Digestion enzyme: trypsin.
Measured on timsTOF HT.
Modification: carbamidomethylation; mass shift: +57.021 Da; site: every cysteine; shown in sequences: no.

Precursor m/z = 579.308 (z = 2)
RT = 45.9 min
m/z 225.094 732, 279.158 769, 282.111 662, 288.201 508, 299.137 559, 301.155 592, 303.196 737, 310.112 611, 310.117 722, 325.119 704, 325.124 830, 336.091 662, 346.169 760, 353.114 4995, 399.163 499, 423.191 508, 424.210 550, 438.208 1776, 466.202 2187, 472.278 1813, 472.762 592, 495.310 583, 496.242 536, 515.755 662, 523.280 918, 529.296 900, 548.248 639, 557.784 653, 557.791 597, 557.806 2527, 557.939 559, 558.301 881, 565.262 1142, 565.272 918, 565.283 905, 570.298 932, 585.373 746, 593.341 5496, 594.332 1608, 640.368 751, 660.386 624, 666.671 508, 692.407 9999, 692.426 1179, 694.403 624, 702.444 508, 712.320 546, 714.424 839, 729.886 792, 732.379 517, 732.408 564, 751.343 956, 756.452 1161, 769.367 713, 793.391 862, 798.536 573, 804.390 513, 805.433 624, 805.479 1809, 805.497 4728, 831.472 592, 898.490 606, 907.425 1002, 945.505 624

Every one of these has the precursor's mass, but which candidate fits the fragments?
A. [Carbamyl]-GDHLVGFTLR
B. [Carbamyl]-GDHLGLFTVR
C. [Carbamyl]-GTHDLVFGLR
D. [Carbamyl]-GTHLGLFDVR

A
How many b and y ions match? 9 for A, 5 for B, 2 for C and 1 for D.

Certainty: 85%
Peak annotations: 288.201 = y2, 325.124 = a3, 353.114 = b3, 438.208 = a4, 466.202 = b4, 529.296 = y9(2+), 565.272 = b5, 570.298 = parent-H2O(2+), 593.341 = y5, 692.407 = y6, 751.343 = b7-H2O, 769.367 = b7, 805.497 = y7